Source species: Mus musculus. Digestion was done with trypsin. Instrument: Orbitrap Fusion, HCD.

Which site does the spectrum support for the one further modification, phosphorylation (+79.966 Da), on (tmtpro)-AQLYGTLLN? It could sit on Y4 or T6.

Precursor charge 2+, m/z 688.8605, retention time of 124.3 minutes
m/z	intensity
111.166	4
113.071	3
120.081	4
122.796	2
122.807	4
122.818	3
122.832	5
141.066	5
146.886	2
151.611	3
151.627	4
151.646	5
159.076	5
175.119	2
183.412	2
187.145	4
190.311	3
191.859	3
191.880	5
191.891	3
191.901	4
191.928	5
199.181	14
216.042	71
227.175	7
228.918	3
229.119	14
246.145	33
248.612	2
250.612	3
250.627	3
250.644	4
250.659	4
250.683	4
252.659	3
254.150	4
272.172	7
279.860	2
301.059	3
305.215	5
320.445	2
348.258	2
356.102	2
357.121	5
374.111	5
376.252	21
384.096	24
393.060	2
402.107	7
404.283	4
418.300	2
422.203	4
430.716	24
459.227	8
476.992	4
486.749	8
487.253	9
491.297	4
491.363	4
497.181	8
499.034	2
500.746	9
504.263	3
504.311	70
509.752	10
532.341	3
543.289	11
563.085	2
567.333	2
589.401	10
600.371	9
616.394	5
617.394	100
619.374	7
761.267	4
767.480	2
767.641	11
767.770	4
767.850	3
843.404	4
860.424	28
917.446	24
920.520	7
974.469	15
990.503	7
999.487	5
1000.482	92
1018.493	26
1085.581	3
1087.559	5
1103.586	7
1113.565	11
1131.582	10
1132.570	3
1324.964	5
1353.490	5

The site that agrees with b(4) at 860.424 and b(5) at 917.446 is Y4 and not T6. The modified site is Y4, giving (tmtpro)-AQLY(ph)GTLLN.

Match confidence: 99%
Ions assigned: 141.066 (internal-GT-H2O) | 159.076 (internal-GT) | 199.181 (internal-LL-CO) | 216.042 (Imm-Y(ph)) | 227.175 (internal-LL) | 229.119 (y(2)-NH3) | 246.145 (y(2)) | 301.059 (internal-Y(ph)G) | 305.215 (tag ion) | 348.258 (a(1)) | 357.121 (internal-LY(ph)) | 376.252 (b(1)) | 384.096 (internal-Y(ph)GT-H2O) | 402.107 (internal-Y(ph)GT) | 504.311 (b(2)) | 589.401 (a(3)) | 600.371 (b(3)-NH3) | 617.394 (b(3)) | 843.404 (b(4)-NH3) | 860.424 (b(4)) | 917.446 (b(5)) | 990.503 (a(6)) | 1000.482 (b(6)-H2O) | 1018.493 (b(6)) | 1103.586 (a(7)) | 1113.565 (b(7)-H2O) | 1131.582 (b(7))